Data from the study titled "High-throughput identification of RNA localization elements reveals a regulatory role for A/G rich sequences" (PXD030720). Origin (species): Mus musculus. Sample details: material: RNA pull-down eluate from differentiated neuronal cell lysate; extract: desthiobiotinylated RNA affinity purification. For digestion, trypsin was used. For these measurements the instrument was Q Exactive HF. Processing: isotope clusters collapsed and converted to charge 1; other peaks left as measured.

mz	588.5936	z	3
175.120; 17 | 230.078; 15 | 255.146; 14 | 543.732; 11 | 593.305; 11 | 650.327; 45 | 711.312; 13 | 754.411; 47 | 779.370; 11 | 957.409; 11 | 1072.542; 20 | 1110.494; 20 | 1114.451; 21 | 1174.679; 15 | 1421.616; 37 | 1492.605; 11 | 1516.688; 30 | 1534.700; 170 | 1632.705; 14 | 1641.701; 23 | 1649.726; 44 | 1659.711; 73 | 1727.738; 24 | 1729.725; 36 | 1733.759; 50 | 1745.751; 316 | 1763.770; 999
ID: NDISSHPPVEGSYAPR plus a calcium ion in place of two protons (+37.947 Da), site not determined [fairly confident]
From protein: Staphylococcal nuclease domain-containing protein 1 (Snd1, Q78PY7) | Observed mass: 1762.759 Da
Explained peaks:
175.120; 17 = y1 | 230.078; 15 = b2 | 255.146; 14 = y2-NH3 | 543.732; 11 = n/a | 593.305; 11 = y5 | 650.327; 45 = y6 | 711.312; 13 = y13++ | 754.411; 47 = n/a | 779.370; 11 = n/a | 957.409; 11 = n/a | 1072.542; 20 = n/a | 1110.494; 20 = y10 | 1114.451; 21 = b10 | 1174.679; 15 = n/a | 1421.616; 37 = y13 | 1492.605; 11 = b14 | 1516.688; 30 = y14-H2O | 1534.700; 170 = y14 | 1632.705; 14 = y15-NH3 | 1641.701; 23 = n/a | 1649.726; 44 = y15 | 1659.711; 73 = n/a | 1727.738; 24 = n/a | 1729.725; 36 = n/a | 1733.759; 50 = n/a | 1745.751; 316 = n/a | 1763.770; 999 = parent